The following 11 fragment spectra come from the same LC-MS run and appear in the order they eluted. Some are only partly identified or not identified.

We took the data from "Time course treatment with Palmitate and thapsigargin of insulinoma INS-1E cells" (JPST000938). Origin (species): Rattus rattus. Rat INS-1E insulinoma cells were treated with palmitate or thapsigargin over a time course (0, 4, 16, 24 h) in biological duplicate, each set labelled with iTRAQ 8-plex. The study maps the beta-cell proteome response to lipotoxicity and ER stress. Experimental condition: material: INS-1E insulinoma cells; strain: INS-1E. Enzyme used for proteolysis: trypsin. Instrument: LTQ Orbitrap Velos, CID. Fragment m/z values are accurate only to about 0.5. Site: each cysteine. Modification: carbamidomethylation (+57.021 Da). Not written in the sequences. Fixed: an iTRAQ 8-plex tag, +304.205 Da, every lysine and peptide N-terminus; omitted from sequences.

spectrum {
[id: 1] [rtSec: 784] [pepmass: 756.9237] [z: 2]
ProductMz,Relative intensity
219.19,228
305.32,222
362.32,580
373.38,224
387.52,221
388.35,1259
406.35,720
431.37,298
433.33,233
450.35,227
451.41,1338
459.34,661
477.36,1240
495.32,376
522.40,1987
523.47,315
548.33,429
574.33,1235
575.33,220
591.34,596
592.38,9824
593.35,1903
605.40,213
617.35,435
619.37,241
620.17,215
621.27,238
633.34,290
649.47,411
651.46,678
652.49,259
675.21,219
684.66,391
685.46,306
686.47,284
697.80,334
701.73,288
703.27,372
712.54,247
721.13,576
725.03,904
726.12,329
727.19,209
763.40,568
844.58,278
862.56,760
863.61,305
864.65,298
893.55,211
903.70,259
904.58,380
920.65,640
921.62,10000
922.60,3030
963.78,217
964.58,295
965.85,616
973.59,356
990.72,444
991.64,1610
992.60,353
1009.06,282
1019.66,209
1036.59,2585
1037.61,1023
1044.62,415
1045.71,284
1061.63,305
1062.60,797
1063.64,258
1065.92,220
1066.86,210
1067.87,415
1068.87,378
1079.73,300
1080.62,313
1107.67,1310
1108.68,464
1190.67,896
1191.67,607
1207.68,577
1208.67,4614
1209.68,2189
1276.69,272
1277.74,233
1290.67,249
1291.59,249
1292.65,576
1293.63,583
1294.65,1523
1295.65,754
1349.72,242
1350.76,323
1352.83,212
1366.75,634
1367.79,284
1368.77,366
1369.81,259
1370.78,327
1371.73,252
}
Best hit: TAN(deam)GNVEAK [0.98]
Mods: deamidation on N3; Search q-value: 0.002; Neutral mass: 1511.833 Da
Annotation:
y1 451.41
y2 522.40
y3 651.46
y6 921.62
y7 1036.59
y8 1107.67
b1 406.35
b2 477.36
b3 592.38
b4 649.47
b5 763.40
b6 862.56
b7 991.64
b8 1062.60
y6-NH3 904.58
b2-H2O 459.34
b3-H2O 574.33
b6-H2O 844.58
b7-H2O 973.59
b8-H2O 1044.62
y2 isotope 523.47
b3 isotope 593.35
y3 isotope 652.49
b6 isotope 863.61
y6 isotope 922.60
b7 isotope 992.60
y7 isotope 1037.61
b8-H2O isotope 1045.71
b8 isotope 1063.64
y8 isotope 1108.68

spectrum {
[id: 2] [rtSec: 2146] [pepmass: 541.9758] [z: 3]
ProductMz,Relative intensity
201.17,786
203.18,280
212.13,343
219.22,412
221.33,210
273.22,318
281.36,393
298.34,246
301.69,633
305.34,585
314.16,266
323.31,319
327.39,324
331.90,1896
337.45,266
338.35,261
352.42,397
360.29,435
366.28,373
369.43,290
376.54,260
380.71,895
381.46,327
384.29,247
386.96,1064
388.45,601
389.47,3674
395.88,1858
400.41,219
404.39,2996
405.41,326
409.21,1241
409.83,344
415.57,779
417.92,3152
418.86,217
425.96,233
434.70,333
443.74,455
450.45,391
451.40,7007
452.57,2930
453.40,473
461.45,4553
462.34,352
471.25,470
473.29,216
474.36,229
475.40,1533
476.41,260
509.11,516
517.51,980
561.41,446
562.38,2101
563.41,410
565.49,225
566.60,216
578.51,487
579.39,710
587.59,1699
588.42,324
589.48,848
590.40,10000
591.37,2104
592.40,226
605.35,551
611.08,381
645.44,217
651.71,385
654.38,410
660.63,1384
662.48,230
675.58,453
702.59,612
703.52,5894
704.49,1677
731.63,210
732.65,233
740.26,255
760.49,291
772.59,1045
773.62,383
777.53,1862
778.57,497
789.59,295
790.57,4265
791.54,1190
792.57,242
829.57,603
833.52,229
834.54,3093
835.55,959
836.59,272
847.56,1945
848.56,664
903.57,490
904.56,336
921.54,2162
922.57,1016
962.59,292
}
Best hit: VADISGDT(-h2o)QK [0.90]
Mods: dehydration on T8; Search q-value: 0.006; Protein match: Staphylococcal nuclease domain-containing protein 1 (Snd1, Q66X93); Neutral mass: 1622.906 Da
Annotation:
y1 451.40
y2 579.39
y3 662.48
y3++ 331.90
y4 777.53
y4++ 389.47
y5 834.54
y5++ 417.92
y6 921.54
y6++ 461.45
b1 404.39
b2 475.40
b3 590.40
b4 703.52
b5 790.57
b5++ 395.88
b6 847.56
b7 962.59
b9++ 587.59
b5-H2O++ 386.96
a3 or y2-NH3 562.38
b1 isotope 405.41
y1 isotope 452.57
b2 isotope 476.41
b3 isotope 591.37
b4 isotope 704.49
y4 isotope 778.57
b5 isotope 791.54
y5 isotope 835.55
b6 isotope 848.56
y6 isotope 922.57

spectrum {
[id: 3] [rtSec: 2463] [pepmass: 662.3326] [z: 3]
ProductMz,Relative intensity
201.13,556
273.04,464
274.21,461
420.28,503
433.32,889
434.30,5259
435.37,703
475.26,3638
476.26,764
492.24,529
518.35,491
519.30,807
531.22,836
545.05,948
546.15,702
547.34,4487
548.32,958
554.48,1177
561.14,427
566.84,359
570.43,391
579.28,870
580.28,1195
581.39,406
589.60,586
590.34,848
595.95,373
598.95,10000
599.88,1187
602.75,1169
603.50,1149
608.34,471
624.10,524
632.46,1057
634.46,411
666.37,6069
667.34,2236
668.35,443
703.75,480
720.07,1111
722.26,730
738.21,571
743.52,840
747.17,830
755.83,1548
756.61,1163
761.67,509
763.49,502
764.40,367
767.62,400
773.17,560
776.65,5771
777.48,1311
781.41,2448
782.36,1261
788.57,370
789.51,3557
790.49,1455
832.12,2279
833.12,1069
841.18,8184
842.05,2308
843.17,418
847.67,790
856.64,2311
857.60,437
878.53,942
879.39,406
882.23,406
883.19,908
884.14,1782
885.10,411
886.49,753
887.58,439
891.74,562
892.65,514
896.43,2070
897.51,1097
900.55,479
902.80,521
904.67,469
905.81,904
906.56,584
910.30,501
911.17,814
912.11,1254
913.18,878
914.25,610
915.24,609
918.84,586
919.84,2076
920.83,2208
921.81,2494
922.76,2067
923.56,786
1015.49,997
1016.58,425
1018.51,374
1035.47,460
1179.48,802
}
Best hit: ELIEGSRDDSSW(diox)VR [0.90]
Mods: dioxidation on W12; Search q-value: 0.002; Neutral mass: 1983.976 Da
Annotation:
y3 492.24
y4 579.28
y5 666.37
y6 781.41
y7 896.43
y9++ 570.43
y10++ 598.95
y12++ 720.07
y13++ 776.65
b1 434.30
b2 547.34
b4 789.51
b8++ 602.75
b12++ 856.64
y3-NH3 475.26
y8-NH3 1035.47
a2 519.30
a3 632.46
b1 isotope 435.37
y3-NH3 isotope 476.26
b2 isotope 548.32
y5 isotope 667.34
y6 isotope 782.36
b4 isotope 790.49
y7 isotope 897.51

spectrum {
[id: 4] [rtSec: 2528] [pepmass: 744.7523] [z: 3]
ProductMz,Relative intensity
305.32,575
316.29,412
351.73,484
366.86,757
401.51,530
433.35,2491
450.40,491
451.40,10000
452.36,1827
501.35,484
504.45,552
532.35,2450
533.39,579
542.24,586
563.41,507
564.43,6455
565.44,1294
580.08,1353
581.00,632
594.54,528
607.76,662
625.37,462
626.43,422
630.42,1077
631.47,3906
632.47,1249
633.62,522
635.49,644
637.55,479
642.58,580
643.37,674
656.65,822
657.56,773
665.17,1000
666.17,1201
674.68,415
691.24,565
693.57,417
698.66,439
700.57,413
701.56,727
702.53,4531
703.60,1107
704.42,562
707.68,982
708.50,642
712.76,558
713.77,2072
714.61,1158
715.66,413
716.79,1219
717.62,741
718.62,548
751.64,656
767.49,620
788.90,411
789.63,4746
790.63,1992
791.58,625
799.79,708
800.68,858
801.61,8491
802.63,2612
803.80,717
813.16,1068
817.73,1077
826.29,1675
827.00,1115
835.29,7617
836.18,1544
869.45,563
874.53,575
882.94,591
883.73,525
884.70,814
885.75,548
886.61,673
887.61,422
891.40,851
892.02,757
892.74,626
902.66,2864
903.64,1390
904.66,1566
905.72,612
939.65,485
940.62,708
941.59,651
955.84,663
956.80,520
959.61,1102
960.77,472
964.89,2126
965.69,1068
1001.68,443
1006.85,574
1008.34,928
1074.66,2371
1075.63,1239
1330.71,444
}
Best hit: QVVAVTGDGT(-h2o)NDGPALK [0.80] or QVVAVTGD(-h2o)GTNDGPALK [0.05] or another sequence or form [0.15]
Localization is not certain.
Neutral mass: 2231.235 Da
Annotation (top candidate):
y1 451.40
y2 564.43
y3 635.49
y4++ 366.86
y5 789.63
y6 904.66
y9++ 580.08
y10++ 637.55
y11 1330.71
y11++ 666.17
y12++ 716.79
b1 433.35
b2 532.35
b3 631.47
b4 702.53
b6 902.66
b7 959.61
b8 1074.66
b11++ 665.17
b15++ 835.29
y6-H2O 886.61
b6-H2O 884.70
a2 504.45
b5 or y14++ 801.61
y1 isotope 452.36
b2 isotope 533.39
y2 isotope 565.44
b3 isotope 632.47
b4 isotope 703.60
y5 isotope 790.63
b6-H2O isotope 885.75
b6 isotope 903.64
y6 isotope 905.72
b7 isotope 960.77
b8 isotope 1075.63

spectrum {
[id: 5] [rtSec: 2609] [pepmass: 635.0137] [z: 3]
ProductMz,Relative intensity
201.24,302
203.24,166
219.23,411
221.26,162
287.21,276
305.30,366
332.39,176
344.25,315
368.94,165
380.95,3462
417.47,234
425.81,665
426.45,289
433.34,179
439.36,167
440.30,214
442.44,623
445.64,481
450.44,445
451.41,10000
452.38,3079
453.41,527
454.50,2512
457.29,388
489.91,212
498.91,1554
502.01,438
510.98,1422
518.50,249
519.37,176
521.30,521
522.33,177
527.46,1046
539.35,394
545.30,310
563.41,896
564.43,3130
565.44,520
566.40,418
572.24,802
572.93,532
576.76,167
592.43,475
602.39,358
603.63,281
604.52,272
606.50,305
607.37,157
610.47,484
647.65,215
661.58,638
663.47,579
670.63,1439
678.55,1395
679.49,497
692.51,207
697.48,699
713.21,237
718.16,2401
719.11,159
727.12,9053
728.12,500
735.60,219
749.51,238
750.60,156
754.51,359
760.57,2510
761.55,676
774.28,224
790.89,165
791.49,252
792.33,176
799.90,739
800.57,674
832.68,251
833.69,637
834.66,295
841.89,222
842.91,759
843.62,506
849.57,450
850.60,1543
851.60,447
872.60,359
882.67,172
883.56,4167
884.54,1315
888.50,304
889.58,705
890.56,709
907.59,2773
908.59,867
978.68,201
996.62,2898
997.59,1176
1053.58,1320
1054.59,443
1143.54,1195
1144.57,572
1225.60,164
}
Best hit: FSASGELGN(deam)GNIK [0.95]
Mods: deamidation on N9; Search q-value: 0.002; Protein match: Proliferating cell nuclear antigen (Pcna, P04961); Neutral mass: 1902.019 Da
Annotation:
y1 451.41
y2 564.43
y3 678.55
y4 735.60
y5 850.60
y6 907.59
y6++ 454.50
y7++ 510.98
b2 539.35
b3 610.47
b4 697.48
b5 754.51
b6 883.56
b7 996.62
b7++ 498.91
b8 1053.58
b8++ 527.46
b11++ 670.63
b12++ 727.12
b3-H2O 592.43
b12-H2O++ or y12-NH3++ 718.16
y2 isotope 565.44
y5 isotope 851.60
b6 isotope 884.54
y6 isotope 908.59
b7 isotope 997.59
b8 isotope 1054.59

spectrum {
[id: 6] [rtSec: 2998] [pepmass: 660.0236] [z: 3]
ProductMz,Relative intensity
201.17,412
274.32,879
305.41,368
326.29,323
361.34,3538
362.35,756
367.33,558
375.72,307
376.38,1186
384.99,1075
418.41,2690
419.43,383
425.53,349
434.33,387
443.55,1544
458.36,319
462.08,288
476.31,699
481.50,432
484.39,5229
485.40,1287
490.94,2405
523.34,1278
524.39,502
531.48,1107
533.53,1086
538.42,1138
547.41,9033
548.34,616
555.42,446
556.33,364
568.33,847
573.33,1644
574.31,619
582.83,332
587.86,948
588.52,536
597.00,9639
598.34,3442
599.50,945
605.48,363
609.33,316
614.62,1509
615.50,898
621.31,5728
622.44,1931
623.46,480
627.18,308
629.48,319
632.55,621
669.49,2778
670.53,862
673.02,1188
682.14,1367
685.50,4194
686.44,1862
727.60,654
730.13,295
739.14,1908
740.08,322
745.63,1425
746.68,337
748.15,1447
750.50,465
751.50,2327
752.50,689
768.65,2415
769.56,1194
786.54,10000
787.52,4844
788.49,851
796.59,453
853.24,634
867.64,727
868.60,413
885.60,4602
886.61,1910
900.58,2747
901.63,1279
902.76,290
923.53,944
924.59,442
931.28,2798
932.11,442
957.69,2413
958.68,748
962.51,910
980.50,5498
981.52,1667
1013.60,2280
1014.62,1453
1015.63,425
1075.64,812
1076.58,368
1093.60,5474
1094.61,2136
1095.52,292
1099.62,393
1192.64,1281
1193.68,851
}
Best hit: AM(ox)VEN(deam)GGLVTSNPLRV [0.98]
Mods: oxidation on M2 and deamidation on N5; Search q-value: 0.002; Protein match: Very long-chain specific acyl-CoA dehydrogenase, mitochondrial (Acadvl, P45953); Neutral mass: 1977.049 Da
Annotation:
y2 274.32
y4 484.39
y5 598.34
y6 685.50
y7 786.54
y8 885.60
y8++ 443.55
y12++ 614.62
b1 376.38
b2 523.34
b4 751.50
b6 923.53
b7 980.50
b8 1093.60
b8++ 547.41
b9 1192.64
b9++ 597.00
b12++ 748.15
b13++ 796.59
b15++ 931.28
b7-H2O 962.51
b8-H2O 1075.64
b8-H2O++ 538.42
b9-H2O++ 587.86
b11-H2O++ 682.14
b12-H2O++ 739.14
y9-H2O++ or b7++ 490.94
y4 isotope 485.40
b2 isotope 524.39
y5 isotope 599.50
y6 isotope 686.44
b4 isotope 752.50
y7 isotope 787.52
y8 isotope 886.61
b6 isotope 924.59
b7 isotope 981.52
b8 isotope 1094.61
b9 isotope 1193.68

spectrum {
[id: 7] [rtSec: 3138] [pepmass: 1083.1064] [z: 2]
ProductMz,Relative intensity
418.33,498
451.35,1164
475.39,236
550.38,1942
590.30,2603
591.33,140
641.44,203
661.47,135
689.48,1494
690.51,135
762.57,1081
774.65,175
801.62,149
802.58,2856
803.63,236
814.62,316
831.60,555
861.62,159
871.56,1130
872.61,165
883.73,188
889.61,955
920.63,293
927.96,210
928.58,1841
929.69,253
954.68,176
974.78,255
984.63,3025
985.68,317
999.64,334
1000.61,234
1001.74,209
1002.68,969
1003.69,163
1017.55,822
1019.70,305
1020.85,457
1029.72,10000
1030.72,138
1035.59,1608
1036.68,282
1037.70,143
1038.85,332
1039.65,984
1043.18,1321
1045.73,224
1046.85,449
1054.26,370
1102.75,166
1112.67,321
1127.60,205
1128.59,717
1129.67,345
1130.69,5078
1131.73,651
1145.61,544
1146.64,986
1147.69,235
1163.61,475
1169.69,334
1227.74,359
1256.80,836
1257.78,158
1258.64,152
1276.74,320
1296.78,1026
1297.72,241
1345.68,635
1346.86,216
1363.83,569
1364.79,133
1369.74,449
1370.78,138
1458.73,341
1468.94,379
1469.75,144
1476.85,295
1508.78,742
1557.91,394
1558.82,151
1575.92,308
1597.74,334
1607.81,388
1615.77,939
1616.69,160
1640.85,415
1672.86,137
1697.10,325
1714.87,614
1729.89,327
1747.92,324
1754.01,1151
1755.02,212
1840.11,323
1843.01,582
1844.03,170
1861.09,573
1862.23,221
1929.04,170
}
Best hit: LGDVISIQPCP(ox)DVK [0.55] or LGDVISIQP(ox)CPDVK [0.15] or another sequence or form [0.30]
Localization is not certain.
Neutral mass: 2164.198 Da
Annotation (top candidate):
y1 451.35
y2 550.38
y6 1035.59
y7 1163.61
y8 1276.74
y9 1363.83
y10 1476.85
y11 1575.92
y13 1747.92
b1 418.33
b2 475.39
b3 590.30
b4 689.48
b5 802.58
b6 889.61
b7 1002.68
b8 1130.69
b9 1227.74
b12 1615.77
b13 1714.87
y6-H2O 1017.55
y7-H2O 1145.61
y7-NH3 1146.64
y9-H2O 1345.68
y10-H2O 1458.73
y11-H2O 1557.91
y13-H2O 1729.89
b6-H2O 871.56
b7-H2O 984.63
b8-H2O 1112.67
b10-H2O 1369.74
b3 isotope 591.33
b4 isotope 690.51
b5 isotope 803.63
b6-H2O isotope 872.61
b7-H2O isotope 985.68
b7 isotope 1003.69
y6 isotope 1036.68
b8 isotope 1131.73
y7-NH3 isotope 1147.69
y9-H2O isotope 1346.86
y9 isotope 1364.79
b12 isotope 1616.69

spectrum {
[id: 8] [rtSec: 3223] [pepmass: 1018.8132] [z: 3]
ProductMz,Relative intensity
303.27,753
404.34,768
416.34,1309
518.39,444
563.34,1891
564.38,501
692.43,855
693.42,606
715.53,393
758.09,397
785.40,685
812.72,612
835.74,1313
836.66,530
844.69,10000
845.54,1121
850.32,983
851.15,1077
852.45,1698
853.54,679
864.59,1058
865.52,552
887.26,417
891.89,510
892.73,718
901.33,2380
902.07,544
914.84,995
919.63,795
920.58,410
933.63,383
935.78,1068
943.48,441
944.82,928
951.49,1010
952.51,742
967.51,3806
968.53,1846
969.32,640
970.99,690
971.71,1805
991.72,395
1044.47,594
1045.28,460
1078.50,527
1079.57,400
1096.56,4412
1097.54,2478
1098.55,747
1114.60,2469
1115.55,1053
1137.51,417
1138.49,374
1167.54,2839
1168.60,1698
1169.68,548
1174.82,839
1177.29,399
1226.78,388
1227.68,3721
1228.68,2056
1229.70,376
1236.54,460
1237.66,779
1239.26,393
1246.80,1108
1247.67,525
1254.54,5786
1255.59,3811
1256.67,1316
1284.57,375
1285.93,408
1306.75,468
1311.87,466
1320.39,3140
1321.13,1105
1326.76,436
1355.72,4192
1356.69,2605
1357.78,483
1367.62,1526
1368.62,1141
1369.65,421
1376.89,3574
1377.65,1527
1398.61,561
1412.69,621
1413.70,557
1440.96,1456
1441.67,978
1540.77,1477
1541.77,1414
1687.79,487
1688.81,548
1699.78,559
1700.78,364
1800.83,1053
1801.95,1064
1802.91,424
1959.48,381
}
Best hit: VNW(diox)QSYLQGQM(ox)ISAEDCEFIQR [0.85] or another sequence or form [0.15]
Mods: dioxidation on W3 and oxidation on M11; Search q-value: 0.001; Protein match: V-type proton ATPase subunit H (Atp6v1h, A0A8I5ZWI2); Neutral mass: 3053.418 Da
Annotation:
y2 303.27
y3 416.34
y4 563.34
y5 692.43
y6 852.45
y7 967.51
y9 1167.54
y10 1254.54
y11 1367.62
y12++ 758.09
y14 1699.78
y14++ 850.32
y15++ 914.84
b1 404.34
b2 518.39
b4 864.59
b5 951.49
b6 1114.60
b7 1227.68
b8 1355.72
b9 1412.69
b10 1540.77
b11 1687.79
b11++ 844.69
b12 1800.83
b12++ 901.33
b13++ 944.82
b18++ 1246.80
b19++ 1320.39
b20++ 1376.89
b21++ 1440.96
y8-H2O 1078.50
y10-H2O 1236.54
b13-H2O++ 935.78
y4 isotope 564.38
y6 isotope 853.54
b4 isotope 865.52
b5 isotope 952.51
y7 isotope 968.53
b6 isotope 1115.55
y9 isotope 1168.60
b7 isotope 1228.68
y10 isotope 1255.59
b8 isotope 1356.69
y11 isotope 1368.62
b9 isotope 1413.70
b10 isotope 1541.77
b11 isotope 1688.81
y14 isotope 1700.78
b12 isotope 1801.95

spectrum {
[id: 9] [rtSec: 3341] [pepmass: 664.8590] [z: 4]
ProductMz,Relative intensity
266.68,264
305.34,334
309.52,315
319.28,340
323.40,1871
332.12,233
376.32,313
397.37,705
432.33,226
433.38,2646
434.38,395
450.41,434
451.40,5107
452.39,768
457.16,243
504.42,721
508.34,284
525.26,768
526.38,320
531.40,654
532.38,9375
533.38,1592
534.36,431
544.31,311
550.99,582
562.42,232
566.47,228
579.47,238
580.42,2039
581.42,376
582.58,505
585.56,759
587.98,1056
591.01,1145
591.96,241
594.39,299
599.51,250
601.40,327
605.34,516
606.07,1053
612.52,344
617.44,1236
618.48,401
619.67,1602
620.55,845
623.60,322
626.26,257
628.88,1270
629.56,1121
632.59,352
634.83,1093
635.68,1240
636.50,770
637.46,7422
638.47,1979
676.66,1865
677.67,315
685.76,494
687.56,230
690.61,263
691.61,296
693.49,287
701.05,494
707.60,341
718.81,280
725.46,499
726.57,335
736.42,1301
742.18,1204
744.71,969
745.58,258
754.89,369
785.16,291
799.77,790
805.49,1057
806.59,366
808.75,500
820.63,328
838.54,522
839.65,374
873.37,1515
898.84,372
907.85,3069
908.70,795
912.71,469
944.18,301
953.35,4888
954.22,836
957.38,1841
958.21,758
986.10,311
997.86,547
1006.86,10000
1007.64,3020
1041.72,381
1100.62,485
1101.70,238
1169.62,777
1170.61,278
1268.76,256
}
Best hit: QVIPGLEQSLLDM(diox)CVGEK [0.90]
Mods: dioxidation on M13; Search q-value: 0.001; Protein match: peptidylprolyl isomerase (Fkbp11, A6KCA2); Neutral mass: 2655.407 Da
Annotation:
y1 451.40
y2 580.42
y3 637.46
y4 736.42
y7++ 587.98
y9++ 701.05
y10++ 744.71
y12++ 873.37
y15++ 1006.86
b2 532.38
b3++ 323.40
b6 912.71
b7 1041.72
b9++ 628.88
b11++ 742.18
y2-H2O 562.42
b4-NH3 725.46
b10-H2O++ 676.66
a2 504.42
a3 617.44
b1 or y1-H2O 433.38
y1 isotope 452.39
b2 isotope 533.38
y2 isotope 581.42
y3 isotope 638.47

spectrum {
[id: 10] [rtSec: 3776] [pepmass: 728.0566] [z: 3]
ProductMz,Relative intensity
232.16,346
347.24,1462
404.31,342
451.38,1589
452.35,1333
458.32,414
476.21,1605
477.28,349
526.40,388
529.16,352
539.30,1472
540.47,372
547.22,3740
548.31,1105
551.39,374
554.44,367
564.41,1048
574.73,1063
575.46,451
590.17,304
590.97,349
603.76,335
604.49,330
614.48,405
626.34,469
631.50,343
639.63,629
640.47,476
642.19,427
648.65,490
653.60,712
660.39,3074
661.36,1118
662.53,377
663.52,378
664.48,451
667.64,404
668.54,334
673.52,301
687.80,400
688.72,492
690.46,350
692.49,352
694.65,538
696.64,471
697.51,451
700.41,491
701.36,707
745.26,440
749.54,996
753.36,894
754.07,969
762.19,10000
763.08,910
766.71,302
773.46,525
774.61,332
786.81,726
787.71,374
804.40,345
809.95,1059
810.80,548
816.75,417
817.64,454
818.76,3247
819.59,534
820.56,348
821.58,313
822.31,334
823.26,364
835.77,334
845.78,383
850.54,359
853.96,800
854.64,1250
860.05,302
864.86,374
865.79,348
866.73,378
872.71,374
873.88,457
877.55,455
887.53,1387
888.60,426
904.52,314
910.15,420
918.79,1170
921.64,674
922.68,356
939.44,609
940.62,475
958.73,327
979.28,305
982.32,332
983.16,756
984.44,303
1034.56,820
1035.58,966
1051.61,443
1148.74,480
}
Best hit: FSPLTANLM(ox)NLLAEN(deam)GR [0.95]
Mods: oxidation on M9 and deamidation on N15; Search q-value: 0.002; Neutral mass: 2181.148 Da
Annotation:
y2 232.16
y3 347.24
y4 476.21
y5 547.22
y6 660.39
y7 773.46
y8 887.53
y9 1034.56
b2 539.30
b4 749.54
b5 850.54
b6 921.64
b7 1035.58
b8 1148.74
b11++ 762.19
b12++ 818.76
b13++ 853.96
b14++ 918.79
y10++ or b8++ 574.73
y4 isotope 477.28
b2 isotope 540.47
y5 isotope 548.31
y6 isotope 661.36
y7 isotope 774.61
y8 isotope 888.60
b6 isotope 922.68

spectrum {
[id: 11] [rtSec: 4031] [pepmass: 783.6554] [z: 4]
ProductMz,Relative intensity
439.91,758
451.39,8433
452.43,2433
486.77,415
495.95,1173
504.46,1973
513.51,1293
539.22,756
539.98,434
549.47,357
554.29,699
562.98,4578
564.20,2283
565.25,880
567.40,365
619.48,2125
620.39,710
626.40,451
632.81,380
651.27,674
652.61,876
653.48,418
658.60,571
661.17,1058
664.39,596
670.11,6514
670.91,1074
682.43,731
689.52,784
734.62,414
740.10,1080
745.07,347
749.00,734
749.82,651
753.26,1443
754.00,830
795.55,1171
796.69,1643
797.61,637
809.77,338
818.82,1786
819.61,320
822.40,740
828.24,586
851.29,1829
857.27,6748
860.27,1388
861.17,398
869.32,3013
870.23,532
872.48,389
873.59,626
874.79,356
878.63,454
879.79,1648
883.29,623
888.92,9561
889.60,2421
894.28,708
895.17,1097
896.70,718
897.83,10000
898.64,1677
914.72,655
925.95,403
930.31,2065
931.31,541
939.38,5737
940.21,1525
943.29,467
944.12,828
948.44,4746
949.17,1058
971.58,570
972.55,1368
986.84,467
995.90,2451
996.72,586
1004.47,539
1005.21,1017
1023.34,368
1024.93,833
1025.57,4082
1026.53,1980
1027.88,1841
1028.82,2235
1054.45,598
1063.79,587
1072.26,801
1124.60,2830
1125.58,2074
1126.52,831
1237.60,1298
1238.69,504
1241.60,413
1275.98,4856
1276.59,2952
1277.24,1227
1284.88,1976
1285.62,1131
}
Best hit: DM(ox)DLTEVITGTLW(diox)NLSSHDSIK [0.85] or another sequence or form [0.15]
Mods: oxidation on M2 and dioxidation on W13; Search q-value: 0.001; Protein match: Catenin delta 1 (Ctnnd1, A0ABK0LIE1); Neutral mass: 3130.592 Da
Annotation:
y1 451.39
y6++ 495.95
y11++ 818.82
y12++ 869.32
y13++ 897.83
y14++ 948.44
b2 567.40
b3 682.43
b4 795.55
b6 1025.57
b7 1124.60
b7++ 562.98
b8 1237.60
b20++ 1284.88
y6-H2O 972.55
b12-H2O++ 796.69
y15+++ or b9++ 670.11
y1 isotope 452.43
b6 isotope 1026.53
b7 isotope 1125.58
b8 isotope 1238.69